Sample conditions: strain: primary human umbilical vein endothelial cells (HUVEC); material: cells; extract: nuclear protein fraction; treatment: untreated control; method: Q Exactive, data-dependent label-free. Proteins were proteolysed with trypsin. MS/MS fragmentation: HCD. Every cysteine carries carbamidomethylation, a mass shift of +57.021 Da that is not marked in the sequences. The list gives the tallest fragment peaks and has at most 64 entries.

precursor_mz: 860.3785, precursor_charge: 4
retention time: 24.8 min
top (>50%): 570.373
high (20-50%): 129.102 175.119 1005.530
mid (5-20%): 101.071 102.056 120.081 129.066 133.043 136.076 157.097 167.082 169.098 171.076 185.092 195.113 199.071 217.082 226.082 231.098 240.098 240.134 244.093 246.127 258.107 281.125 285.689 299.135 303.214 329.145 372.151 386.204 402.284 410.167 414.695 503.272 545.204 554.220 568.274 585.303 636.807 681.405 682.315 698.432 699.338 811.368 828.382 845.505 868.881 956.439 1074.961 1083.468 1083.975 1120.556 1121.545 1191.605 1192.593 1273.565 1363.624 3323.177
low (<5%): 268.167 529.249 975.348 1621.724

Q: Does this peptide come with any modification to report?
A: Nope.

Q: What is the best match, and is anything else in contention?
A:
  KQEAQNEQTSEPSNMDGNSGDADCFQPAVKR, probability 0.99

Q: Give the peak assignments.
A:
- Imm-Q, 101.071
- Imm-E, 102.056
- Imm-F, 120.081
- Imm-C(cam), 133.043
- internal PA, 169.098
- y1, 175.119
- b3-NH3^2, 185.092
- internal SE-H2O, 199.071
- internal SE, 217.082
- internal NE-H2O, 226.082
- internal QE-H2O, 240.098
- b2-NH3, 240.134
- internal NE, 244.093
- internal QE, 258.107
- internal PAV, 268.167
- internal PSN-H2O, 281.125
- y5^2, 285.689
- internal PSN, 299.135
- y2, 303.214
- internal QEA, 329.145
- internal QNE, 372.151
- b3, 386.204
- y3, 402.284
- b7^2, 414.695
- y8^2, 503.272
- b9^2, 529.249
- internal PSNMD, 545.204
- b5-NH3, 568.274
- y5, 570.373
- b5, 585.303
- y6-NH3, 681.405
- y12^2, 682.315
- y6, 698.432
- b6, 699.338
- y15^2, 811.368
- b7, 828.382
- y7, 845.505
- y16^2, 868.881
- b8, 956.439
- y8, 1005.530
- y20-NH3^2, 1074.961
- y20^2, 1083.468
- y20^2 M+1, 1083.975
- y9, 1120.556
- y10, 1191.605
- b11, 1273.565
- y12, 1363.624
- y15, 1621.724

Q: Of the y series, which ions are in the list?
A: y1, y2, y3, y5, y6, y7, y8, y9, y10, y12, y15, y16 and y20.

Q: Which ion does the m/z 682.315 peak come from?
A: The ion observed at m/z 682.315 is y12^2. It represents the last 12 residues (GDADCFQPAVKR), charge 2+.